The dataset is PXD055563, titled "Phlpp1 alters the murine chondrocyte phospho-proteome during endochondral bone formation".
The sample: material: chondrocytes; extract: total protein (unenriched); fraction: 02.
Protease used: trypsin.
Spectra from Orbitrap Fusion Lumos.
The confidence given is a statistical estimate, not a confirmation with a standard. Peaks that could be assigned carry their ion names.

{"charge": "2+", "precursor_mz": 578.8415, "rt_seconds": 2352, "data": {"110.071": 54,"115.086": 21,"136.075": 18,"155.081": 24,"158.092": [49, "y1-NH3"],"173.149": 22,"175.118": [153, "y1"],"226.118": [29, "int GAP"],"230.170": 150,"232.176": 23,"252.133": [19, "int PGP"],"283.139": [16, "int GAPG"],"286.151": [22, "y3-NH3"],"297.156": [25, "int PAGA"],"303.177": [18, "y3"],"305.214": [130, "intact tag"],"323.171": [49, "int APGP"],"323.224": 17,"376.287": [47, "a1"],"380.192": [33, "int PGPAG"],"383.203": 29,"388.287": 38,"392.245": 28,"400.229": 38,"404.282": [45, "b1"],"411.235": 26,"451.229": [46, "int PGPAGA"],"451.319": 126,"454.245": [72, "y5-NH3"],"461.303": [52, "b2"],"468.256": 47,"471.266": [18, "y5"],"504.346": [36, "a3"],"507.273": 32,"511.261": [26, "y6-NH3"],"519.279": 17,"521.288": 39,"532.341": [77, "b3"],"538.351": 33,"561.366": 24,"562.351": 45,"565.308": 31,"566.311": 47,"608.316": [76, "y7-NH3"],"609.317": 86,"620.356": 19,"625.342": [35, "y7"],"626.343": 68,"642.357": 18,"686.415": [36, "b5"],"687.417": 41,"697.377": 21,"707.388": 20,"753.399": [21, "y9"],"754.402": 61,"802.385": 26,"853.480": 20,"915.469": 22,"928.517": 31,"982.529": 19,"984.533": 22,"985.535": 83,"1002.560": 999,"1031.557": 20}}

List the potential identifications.
(+304.21)-VGAPGPAGAR (confident)

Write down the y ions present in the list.
y1, y3, y5, y7 and y9.

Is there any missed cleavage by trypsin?
Zero missed sites.

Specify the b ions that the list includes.
b1, b2, b3 and b5.